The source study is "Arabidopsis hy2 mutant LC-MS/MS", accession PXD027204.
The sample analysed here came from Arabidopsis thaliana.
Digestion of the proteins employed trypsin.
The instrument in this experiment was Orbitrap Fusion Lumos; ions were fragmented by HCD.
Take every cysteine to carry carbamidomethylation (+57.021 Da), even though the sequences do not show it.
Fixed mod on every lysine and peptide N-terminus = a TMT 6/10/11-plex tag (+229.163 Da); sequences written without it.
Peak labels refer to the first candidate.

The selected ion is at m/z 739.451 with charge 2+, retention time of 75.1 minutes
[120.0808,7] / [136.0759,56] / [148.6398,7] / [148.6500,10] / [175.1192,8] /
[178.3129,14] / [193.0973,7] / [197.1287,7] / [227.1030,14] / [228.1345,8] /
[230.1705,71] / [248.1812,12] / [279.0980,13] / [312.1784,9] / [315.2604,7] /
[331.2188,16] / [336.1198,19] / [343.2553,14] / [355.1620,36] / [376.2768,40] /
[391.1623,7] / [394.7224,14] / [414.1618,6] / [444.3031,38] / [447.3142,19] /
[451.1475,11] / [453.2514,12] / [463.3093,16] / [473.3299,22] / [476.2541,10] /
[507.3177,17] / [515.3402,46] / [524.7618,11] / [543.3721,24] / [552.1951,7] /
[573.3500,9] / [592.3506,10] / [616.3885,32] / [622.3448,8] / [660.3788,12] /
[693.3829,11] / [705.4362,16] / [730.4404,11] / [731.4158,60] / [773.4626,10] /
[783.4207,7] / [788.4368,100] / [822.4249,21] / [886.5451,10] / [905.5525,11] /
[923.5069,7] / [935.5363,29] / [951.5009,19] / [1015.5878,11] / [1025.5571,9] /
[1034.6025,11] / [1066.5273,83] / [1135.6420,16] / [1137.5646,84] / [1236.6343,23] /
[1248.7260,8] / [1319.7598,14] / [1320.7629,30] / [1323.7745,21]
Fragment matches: 230.17 = whole tag | 315.26 = a1 | 343.26 = b1 | 376.28 = y1 | 444.30 = b2 | 463.31 = y2 | 573.35 = b3 | 592.35 = y3 | 660.38 = b4 | 705.44 = y4 | 730.44 = p-H2O^2 | 773.46 = b5 | 886.55 = b6 | 905.55 = y6 | 1015.59 = b7 | 1034.60 = y7 | 1135.64 = y8
Best hit: LTESILESK
Reliability: very high, 99%
Modified residues: only the fixed ones | Formula: C60[13C]8H118N12[15N]2O21 | Share of listed intensity explained: 24% | Neutral mass: 1476.887 Da